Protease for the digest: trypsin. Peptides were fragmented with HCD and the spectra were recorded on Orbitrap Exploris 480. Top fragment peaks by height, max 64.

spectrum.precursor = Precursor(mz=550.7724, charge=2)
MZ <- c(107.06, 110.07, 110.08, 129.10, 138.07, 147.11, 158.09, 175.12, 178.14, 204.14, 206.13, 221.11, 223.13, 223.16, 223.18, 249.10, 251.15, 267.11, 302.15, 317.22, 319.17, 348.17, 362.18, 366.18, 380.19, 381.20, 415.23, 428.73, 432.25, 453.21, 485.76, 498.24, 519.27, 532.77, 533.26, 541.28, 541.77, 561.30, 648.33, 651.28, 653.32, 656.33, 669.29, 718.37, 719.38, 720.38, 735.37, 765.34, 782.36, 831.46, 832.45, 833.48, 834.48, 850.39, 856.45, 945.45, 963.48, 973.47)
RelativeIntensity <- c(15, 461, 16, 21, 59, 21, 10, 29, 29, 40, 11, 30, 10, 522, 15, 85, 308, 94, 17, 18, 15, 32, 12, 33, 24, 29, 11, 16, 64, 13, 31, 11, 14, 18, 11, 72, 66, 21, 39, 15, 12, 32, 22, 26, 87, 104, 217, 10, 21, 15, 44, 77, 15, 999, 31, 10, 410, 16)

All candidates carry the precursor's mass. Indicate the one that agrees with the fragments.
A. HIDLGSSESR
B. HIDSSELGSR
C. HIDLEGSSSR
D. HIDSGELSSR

Answer B: HIDSSELGSR.

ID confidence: firm
What each peak is: 110.07 -> Imm-H | 158.09 -> y1-NH3 | 175.12 -> y1 | 223.16 -> a2 | 251.15 -> b2 | 302.15 -> y3-NH3 | 319.17 -> y3 | 348.17 -> b3-H2O | 366.18 -> b3 | 415.23 -> y4-NH3 | 432.25 -> y4 | 453.21 -> b4 | 541.77 -> prec-H2O++ | 561.30 -> y5 | 648.33 -> y6 | 651.28 -> b6-H2O | 669.29 -> b6 | 735.37 -> y7 | 782.36 -> b7 | 850.39 -> y8 | 945.45 -> y9-H2O | 963.48 -> y9
Another precursor seems to contribute: EHIGGGTELGK, 2+, precursor 549.29. Ions: 147.11 -> y1 | 204.14 -> y2 | 267.11 -> b2 | 317.22 -> y3 | 380.19 -> b3 | 718.37 -> y8 | 831.46 -> y9